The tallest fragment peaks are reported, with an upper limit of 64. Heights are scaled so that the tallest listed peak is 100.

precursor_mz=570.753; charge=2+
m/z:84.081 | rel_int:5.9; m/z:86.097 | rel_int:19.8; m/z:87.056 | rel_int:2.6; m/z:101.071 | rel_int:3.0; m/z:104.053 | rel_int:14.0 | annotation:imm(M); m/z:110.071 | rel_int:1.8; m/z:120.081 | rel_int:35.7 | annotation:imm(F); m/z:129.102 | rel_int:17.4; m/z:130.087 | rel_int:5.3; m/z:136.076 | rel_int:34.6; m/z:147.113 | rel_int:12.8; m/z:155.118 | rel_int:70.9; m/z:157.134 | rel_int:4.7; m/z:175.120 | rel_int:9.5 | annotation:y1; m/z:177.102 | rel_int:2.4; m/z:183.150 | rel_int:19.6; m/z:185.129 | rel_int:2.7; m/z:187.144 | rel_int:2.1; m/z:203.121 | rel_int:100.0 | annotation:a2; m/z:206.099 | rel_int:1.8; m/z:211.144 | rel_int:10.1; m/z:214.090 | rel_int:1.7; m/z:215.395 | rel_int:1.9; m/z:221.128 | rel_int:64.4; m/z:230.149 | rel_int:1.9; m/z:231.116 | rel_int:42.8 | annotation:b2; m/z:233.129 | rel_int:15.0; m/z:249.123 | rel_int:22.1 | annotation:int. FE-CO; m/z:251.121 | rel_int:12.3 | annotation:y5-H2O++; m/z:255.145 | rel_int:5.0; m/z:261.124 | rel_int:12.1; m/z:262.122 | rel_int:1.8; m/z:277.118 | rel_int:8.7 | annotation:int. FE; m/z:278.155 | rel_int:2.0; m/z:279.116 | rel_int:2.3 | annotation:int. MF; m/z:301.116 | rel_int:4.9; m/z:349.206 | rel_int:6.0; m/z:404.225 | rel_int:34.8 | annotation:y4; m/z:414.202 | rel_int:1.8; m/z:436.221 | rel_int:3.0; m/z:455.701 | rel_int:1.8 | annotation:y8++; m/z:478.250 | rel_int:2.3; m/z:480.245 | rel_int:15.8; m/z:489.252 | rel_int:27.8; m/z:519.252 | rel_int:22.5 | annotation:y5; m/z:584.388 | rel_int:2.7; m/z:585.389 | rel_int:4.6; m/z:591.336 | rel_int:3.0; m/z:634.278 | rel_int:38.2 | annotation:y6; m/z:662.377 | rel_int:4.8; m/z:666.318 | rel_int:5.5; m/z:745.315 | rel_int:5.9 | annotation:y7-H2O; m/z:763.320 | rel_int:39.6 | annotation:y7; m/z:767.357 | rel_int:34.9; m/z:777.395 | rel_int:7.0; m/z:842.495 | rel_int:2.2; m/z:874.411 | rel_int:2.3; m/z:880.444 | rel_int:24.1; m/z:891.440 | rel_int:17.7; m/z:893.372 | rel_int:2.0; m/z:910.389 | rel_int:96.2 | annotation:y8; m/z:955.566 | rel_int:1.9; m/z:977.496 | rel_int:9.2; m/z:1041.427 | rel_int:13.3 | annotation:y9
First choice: VMFEDDGTAR [near certain]
Modified residues: none | Formula: C47H73N13O18S | Calculated monoisotopic mass: 1139.4917 Da | Matched intensity: 50% | Bond coverage: 7 of 9 | Order not shown by the fragments: G7-A9

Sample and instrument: Enzyme used for proteolysis: trypsin. The peptides were measured on Q Exactive HF.